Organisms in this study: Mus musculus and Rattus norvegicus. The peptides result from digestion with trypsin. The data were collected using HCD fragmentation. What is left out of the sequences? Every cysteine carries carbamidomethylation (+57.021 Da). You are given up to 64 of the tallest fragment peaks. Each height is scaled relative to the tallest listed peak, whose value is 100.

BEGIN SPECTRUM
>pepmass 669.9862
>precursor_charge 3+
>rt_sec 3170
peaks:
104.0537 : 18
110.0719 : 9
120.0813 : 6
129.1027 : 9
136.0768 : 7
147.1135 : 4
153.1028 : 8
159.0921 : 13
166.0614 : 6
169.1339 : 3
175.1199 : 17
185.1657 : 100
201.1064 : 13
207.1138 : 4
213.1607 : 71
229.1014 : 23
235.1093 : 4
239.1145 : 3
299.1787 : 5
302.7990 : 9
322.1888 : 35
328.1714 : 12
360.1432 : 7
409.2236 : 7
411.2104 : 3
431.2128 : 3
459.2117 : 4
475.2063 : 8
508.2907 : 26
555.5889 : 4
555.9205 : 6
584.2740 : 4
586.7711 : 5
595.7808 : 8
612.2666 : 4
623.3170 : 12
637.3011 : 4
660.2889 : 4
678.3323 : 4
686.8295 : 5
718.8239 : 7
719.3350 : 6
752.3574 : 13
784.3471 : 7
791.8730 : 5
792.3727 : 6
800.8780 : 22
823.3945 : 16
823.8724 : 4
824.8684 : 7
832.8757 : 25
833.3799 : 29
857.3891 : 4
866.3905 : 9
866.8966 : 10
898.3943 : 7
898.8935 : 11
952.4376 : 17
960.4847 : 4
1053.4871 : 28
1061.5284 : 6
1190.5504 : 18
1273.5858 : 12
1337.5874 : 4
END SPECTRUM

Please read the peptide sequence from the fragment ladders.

The 3+ precursor at m/z 669.9862 corresponds to a neutral mass of 2006.937 Da.

With water plus a proton (19.018) as the starting point, the y ladder from the C-terminus reads:
y1 175.1199: +156.1021 = R
y2 322.1888: +147.0689 = F
y3 409.2236: +87.0348 = S
y4 508.2907: +99.0671 = V
y5 623.3170: +115.0263 = D
y6 752.3574: +129.0404 = E
y7 823.3945: +71.0371 = A
y8 952.4376: +129.0431 = E
y9 1053.4871: +101.0495 = T
y10 1190.5504: +137.0633 = H
y11 1337.5874: +147.0370 = M(+15.99)
MH+ - last y ion: 670.36 = a gap of unknown composition

Partial sequence: <gap 670.36>M(ox)HTEAEDVSFR.

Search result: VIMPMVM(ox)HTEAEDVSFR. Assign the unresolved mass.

VIMPMV accounts for the 670.36 gap (calc. 670.355).
Its calculated mass is 2006.926 Da, and the precursor gives 2006.937.

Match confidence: high, 95%
Labelled peaks: M immonium = 104.0537; H immonium = 110.0719; F immonium = 120.0813; y1 = 175.1199; a2 = 185.1657; internal MP-CO = 201.1064; internal SF-CO = 207.1138; b2 = 213.1607; internal MP = 229.1014; internal SF = 235.1093; internal HT = 239.1145; y2 = 322.1888; internal PMV = 328.1714; internal MPM = 360.1432; y3 = 409.2236; internal MPMV = 459.2117; internal PMVM(ox) = 475.2063; y4 = 508.2907; y14^3 = 555.5889; y14^3 isotope = 555.9205; b10-H2O^2 = 584.2740; y10-H2O^2 = 586.7711; y10^2 = 595.7808; internal PMVM(ox)H = 612.2666; y5 = 623.3170; y11-H2O^2 = 660.2889; y12-CH4SO^2 = 686.8295; y12^2 = 718.8239; y6 = 752.3574; y13^2 = 784.3471; y14-CH4SO^2 = 800.8780; y7 = 823.3945; y14-H2O^2 = 823.8724; y14^2 = 832.8757; y14^2 isotope = 833.3799; y15^2 = 898.3943; y15^2 isotope = 898.8935; y8 = 952.4376; y9 = 1053.4871; y10 = 1190.5504; y11-CH4SO = 1273.5858; y11 = 1337.5874